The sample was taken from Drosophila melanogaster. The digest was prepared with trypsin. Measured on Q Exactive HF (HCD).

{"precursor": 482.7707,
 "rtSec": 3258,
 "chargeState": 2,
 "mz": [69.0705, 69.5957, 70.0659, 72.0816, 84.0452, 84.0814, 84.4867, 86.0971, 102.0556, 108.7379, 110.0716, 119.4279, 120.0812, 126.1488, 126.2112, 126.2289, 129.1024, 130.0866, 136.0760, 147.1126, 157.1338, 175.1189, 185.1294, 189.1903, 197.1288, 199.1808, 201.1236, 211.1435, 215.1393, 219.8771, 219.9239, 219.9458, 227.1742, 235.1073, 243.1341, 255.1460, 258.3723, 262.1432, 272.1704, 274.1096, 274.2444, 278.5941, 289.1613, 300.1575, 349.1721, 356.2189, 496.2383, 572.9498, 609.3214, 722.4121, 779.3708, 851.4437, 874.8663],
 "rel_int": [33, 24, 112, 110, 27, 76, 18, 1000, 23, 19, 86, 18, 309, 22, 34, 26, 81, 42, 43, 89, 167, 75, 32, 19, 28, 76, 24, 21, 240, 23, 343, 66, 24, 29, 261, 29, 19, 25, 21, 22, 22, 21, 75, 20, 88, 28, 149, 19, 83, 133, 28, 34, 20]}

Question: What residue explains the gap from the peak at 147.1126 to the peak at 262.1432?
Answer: Peak-to-peak difference 115.0306; matches aspartate (D), residue mass 115.0269.

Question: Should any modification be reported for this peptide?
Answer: No, none to report.

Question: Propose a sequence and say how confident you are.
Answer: IEIIFSDK
Confidence: 99%
Other contenders: nothing close

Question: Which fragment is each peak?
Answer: {"immonium E-H2O": 84.0452, "immonium K-NH3": 84.0814, "immonium L/I": 86.0971, "immonium E": 102.0556, "immonium F": 120.0812, "y1-H2O": 129.1024, "y1-NH3": 130.0866, "y1": 147.1126, "int(II-CO)": 199.1808, "a2": 215.1393, "int(II)": 227.1742, "int(FS)": 235.1073, "b2": 243.1341, "y2": 262.1432, "y3": 349.1721, "b3": 356.2189, "y4": 496.2383, "y5": 609.3214, "y6": 722.4121, "y7": 851.4437}

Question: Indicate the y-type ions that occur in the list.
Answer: y1, y2, y3, y4, y5, y6 and y7.